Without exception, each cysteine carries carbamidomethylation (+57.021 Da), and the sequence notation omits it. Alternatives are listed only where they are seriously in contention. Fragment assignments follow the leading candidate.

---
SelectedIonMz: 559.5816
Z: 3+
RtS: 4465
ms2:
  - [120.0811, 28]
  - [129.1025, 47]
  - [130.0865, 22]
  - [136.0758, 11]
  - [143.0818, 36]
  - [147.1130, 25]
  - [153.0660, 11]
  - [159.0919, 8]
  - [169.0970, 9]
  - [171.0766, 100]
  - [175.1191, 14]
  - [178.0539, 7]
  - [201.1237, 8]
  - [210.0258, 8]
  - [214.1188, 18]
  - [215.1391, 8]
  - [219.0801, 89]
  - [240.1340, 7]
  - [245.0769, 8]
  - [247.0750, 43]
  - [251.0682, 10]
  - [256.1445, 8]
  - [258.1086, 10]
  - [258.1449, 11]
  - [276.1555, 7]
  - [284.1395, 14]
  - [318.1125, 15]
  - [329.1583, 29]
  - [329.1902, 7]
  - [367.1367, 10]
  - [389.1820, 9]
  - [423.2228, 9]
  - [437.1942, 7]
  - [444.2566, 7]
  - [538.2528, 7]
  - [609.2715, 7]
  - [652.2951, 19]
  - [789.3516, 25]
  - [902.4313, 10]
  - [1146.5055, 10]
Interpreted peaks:
147.11: y1 +K
276.16: y2 +E
423.22: y3 +F
538.25: y4 +D
652.30: y5 +N
789.35: y6 +H
902.43: y7 +L
1146.51: y9 +DE
609.27: y10^2 +A
247.08: b2 +DM
318.11: b3 +A
129.10: y1-18
130.09: y1-17
258.14: y2-18
219.08: a2
143.08: int(AA)
214.12: int(AAA)
245.08: int(DE)
258.11: int(AAD)
367.14: int(HND)
120.08: Imm-F
Candidate peptides:
1) DMAAAADELHNDFEK	99%
PTMs: none
Formula: C70H105N19O27S
Calculated mass: 1675.7148 Da
Precursor mass error: +4.9 ppm
Bonds covered: 11 of 14
Residues whose order the peaks leave open: D1-M2, D7-E8

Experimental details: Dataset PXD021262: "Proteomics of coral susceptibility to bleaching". Sample details: organism: Montipora capitata; material: coral tissue and skeletal matrix. The protease here was trypsin. MS instrument: Q Exactive | fragmentation: HCD.